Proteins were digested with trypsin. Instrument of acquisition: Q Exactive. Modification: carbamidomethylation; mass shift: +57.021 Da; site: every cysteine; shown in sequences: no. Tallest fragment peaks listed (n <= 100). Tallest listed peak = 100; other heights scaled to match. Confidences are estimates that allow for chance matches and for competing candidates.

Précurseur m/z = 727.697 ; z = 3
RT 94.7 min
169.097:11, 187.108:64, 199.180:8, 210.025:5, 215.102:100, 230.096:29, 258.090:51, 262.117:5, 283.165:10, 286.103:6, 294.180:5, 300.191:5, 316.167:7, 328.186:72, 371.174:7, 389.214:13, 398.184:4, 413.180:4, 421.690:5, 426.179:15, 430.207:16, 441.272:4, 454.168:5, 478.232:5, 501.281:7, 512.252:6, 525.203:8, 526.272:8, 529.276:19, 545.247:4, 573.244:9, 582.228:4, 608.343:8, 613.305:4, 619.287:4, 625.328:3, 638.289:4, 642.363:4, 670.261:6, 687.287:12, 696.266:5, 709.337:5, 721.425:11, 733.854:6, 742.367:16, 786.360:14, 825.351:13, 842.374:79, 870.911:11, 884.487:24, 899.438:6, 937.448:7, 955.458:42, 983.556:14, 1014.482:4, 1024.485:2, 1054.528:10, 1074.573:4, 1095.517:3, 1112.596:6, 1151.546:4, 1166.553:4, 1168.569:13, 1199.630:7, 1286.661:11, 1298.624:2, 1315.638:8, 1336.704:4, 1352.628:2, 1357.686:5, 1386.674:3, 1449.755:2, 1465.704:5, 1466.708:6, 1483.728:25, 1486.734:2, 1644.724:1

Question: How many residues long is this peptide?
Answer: 21 amino acid residues.

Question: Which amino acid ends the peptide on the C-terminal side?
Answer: Lysine, symbol K.

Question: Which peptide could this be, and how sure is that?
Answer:
* DVILPCPAFNVIN[+0.9840]GGSHAGNK	probable

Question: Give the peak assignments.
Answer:
| m/z | ion |
|---|---|
| 389.214 | y4 |
| 526.272 | y5 |
| 613.305 | y6 |
| 842.374 | y9 |
| 421.690 | y9^2 |
| 955.458 | y10 |
| 478.232 | y10^2 |
| 1054.528 | y11 |
| 1168.569 | y12 |
| 1315.638 | y13 |
| 1386.674 | y14 |
| 1483.728 | y15 |
| 742.367 | y15^2 |
| 870.911 | y17^2 |
| 215.102 | b2 |
| 328.186 | b3 |
| 441.272 | b4 |
| 709.337 | y8-H2O |
| 825.351 | y9-NH3 |
| 413.180 | y9-NH3^2 |
| 937.448 | y10-H2O |
| 1151.546 | y12-NH3 |
| 1465.704 | y15-H2O |
| 1466.708 | y15-NH3 |
| 733.854 | y15-NH3^2 |
| 187.108 | a2 |
| 300.191 | a3 |
| 169.097 | PA internal |
| 230.096 | PC-CO internal |
| 258.090 | PC internal |
| 262.117 | FN internal |
| 316.167 | PAF internal |
| 371.174 | LPC internal |
| 426.179 | PCPA internal |
| 430.207 | PAFN internal |
| 529.276 | PAFNV internal |
| 573.244 | PCPAF internal |
| 642.363 | PAFNVI internal |
| 687.287 | PCPAFN internal |

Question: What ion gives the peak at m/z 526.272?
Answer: For m/z 526.272, the assignment is y5: the last 5 residues (HAGNK), charge 1+.

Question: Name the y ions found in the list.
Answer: y4, y5, y6, y9, y10, y11, y12, y13, y14, y15 and y17.

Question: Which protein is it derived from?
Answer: Beta-enolase (ENO3, B5DGQ7), residues 142 to 162; it is shared, with other genes numbering 2.